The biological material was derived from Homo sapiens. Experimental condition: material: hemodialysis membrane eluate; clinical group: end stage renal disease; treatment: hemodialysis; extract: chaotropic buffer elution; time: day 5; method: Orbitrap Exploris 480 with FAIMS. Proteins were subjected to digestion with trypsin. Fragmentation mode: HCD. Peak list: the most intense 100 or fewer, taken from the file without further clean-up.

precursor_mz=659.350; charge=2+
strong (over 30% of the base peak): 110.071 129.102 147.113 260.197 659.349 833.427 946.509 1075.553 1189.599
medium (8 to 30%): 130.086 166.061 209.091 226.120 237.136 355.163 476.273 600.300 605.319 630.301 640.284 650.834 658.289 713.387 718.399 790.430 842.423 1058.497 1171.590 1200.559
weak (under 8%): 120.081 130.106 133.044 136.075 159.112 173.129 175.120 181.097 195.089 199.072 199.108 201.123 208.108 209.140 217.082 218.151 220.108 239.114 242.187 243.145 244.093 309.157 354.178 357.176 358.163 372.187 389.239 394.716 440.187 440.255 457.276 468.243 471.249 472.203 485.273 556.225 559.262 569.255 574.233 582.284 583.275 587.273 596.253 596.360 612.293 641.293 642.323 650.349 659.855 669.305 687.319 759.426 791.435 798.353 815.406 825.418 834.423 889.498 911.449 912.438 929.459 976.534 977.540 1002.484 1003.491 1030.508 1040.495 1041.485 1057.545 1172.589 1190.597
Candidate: KNEIDLESELK
Match confidence: 99%
Molecular formula: C56H96N14O22; Backbone bonds with an ion: 10 of 10; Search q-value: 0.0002; Organism: Homo sapiens
Marked peaks: 147.113 is y1+; 260.197 is y2+; 389.239 is y3+; 476.273 is y4+; 605.319 is y5+; 718.399 is y6+; 833.427 is y7+; 946.509 is y8+; 1075.553 is y9+; 1189.599 is y10+; 243.145 is b2+; 372.187 is b3+; 485.273 is b4+; 600.300 is b5+; 713.387 is b6+; 842.423 is b7+; 929.459 is b8+; 1058.497 is b9+; 1171.590 is b10+; 129.102 is y1-H2O+; 130.086 is y1-NH3+; 242.187 is y2-H2O+; 815.406 is y7-H2O+; 1057.545 is y9-H2O+; 226.120 is b2-NH3+; 354.178 is b3-H2O+; 355.163 is b3-NH3+; 468.243 is b4-NH3+; 582.284 is b5-H2O+; 583.275 is b5-NH3+; 911.449 is b8-H2O+; 912.438 is b8-NH3+; 1040.495 is b9-H2O+; 1041.485 is b9-NH3+; 457.276 is a4+; 1030.508 is a9+; 650.349 is precursor-H2O++; 650.834 is precursor-NH3++; 659.349 is precursor++; 199.072 is internal-ES-H2O; 217.082 is internal-ES; 244.093 is internal-NE; 357.176 is internal-NEI; 358.163 is internal-EID; 471.249 is internal-EIDL; 472.203 is internal-NEID; 130.106 is y1-H2O+ isotope; 659.855 is precursor++ isotope; 834.423 is y7+ isotope; 1172.589 is b10+ isotope; 1190.597 is y10+ isotope